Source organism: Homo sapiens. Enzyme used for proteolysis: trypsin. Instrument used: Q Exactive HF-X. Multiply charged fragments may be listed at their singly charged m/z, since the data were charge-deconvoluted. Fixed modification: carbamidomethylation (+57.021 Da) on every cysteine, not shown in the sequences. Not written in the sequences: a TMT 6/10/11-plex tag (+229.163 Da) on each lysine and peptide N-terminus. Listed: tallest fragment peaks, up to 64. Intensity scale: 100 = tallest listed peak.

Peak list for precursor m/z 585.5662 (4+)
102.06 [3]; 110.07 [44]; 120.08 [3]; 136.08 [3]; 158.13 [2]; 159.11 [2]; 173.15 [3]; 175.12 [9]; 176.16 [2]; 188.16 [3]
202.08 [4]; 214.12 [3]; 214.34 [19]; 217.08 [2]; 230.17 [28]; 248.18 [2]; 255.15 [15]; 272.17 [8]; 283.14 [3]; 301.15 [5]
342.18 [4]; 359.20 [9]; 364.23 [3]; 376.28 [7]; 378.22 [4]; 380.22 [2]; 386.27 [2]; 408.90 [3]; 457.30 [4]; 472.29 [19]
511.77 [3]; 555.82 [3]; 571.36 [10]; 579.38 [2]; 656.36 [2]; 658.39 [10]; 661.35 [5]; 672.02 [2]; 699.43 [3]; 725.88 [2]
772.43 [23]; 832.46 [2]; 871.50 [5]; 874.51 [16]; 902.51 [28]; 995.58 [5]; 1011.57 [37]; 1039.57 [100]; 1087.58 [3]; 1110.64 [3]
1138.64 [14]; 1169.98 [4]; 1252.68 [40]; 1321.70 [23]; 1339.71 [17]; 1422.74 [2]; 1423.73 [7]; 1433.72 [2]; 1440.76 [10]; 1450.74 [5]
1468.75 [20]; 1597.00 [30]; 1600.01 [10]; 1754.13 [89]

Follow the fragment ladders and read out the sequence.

Neutral precursor mass: 2338.236 Da, from m/z 585.5662 at charge 4+.

y series from the C-terminal end, starting value H2O + H+ (19.018):
y1 175.12: +156.10 = R
y2 272.17: +97.05 = P
y3 359.20: +87.03 = S
y4 472.29: +113.09 = L/I
y5 571.36: +99.07 = V
y6 658.39: +87.03 = S
y7 772.43: +114.04 = N
y8 871.50: +99.07 = V
y10 1087.58: +216.08 = a gap consistent with D + T, or E + S
The gap from the last y ion to the whole peptide (MH+) is 1251.66, which corresponds to a gap of unknown composition

b-ion series, N-terminus onward, starting at 1.007 (a proton):
b1 386.27: +385.26 = R with the terminal +229.16
b(n) 902.51: +516.24 = a gap of unknown composition
b(n) 1039.57: +137.06 = H
b(n) 1138.64: +99.07 = V
b(n) 1252.68: +114.04 = N
b(n) 1339.71: +87.03 = S
b(n) 1468.75: +129.04 = E

Putting the steps together: R{516.24}HVNSEVNSVLSPR. This is not a full sequence. Each L may be isoleucine.

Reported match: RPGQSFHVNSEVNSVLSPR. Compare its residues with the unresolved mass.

516.24 = PGQSF (calculated 516.233)
Total: 2338.234 Da calculated, 2338.236 Da from the precursor.

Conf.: 0.99
Peak identities: 1039.57 -> b7, 110.07 -> imm(H), 1252.68 -> b9, 1011.57 -> a7, 902.51 -> b6, 230.17 -> tag ion, 1321.70 -> b10-H2O, 772.43 -> y7, 1468.75 -> b11, 472.29 -> y4, 1339.71 -> b10, 874.51 -> a6, 255.15 -> y2-NH3, 1138.64 -> b8, 658.39 -> y6, 571.36 -> y5, 1440.76 -> a11, 359.20 -> y3, 175.12 -> y1, 272.17 -> y2, 661.35 -> b10-H2O++, 1450.74 -> b11-H2O, 871.50 -> y8, 301.15 -> int VNS, 342.18 -> y3-NH3, 202.08 -> int NS, 378.22 -> b5++, 1110.64 -> a8, 102.06 -> imm(E), 120.08 -> imm(F), 214.12 -> int VN, 1087.58 -> y10, 511.77 -> b7-NH3++, 283.14 -> int PGQ, 380.22 -> b8+++, 725.88 -> b11-H2O++, 386.27 -> b1, 217.08 -> int SE